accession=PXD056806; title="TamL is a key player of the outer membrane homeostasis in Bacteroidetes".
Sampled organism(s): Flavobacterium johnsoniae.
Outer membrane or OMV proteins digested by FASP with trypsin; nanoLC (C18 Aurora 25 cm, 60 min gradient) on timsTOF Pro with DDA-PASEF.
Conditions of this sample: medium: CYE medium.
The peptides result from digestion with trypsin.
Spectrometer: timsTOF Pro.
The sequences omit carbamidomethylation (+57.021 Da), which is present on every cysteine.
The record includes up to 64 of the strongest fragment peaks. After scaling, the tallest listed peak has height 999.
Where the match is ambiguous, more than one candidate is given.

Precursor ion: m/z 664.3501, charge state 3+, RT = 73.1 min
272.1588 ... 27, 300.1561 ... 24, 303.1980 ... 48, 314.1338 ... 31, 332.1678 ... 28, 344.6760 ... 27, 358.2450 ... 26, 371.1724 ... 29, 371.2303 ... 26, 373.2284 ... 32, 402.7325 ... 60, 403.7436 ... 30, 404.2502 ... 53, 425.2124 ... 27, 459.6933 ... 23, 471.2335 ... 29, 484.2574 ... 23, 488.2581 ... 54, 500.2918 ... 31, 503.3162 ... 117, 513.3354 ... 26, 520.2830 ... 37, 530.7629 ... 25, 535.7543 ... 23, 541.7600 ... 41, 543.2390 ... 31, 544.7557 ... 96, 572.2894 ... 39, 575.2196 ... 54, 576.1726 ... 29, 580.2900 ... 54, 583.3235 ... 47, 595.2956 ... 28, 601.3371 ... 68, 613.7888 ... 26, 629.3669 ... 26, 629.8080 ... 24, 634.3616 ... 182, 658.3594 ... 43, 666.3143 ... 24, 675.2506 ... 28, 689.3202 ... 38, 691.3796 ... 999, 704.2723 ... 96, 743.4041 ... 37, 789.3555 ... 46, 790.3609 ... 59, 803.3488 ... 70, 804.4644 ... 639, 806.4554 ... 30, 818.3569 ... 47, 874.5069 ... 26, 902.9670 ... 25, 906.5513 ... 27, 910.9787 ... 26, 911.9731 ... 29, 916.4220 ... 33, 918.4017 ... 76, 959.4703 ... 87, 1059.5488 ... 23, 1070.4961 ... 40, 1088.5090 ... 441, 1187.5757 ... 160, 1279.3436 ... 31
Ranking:
  GITLKDDTDEVIGMVTVGK	near certain, 99%
PTMs: none
Chemical formula: C85H147N21O31S
Theoretical neutral mass: 1990.0293 Da
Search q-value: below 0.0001
Taxon: Flavobacterium johnsoniae
Order not fixed by the main ion series: G1-I2, L4-K5, T8-D9, V17-K19
Peak assignments: 272.1588: b3; 303.1980: y3; 402.7325: y8++; 404.2502: y4; 471.2335: b9-H2O++; 503.3162: y5; 513.3354: b5; 535.7543: b10-H2O++; 544.7557: b10++; 634.3616: y6; 658.3594: p-H2O+++; 691.3796: y7; 743.4041: b7; 804.4644: y8; 910.9787: y17++; 959.4703: b9; 1070.4961: b10-H2O; 1088.5090: b10; 1187.5757: b11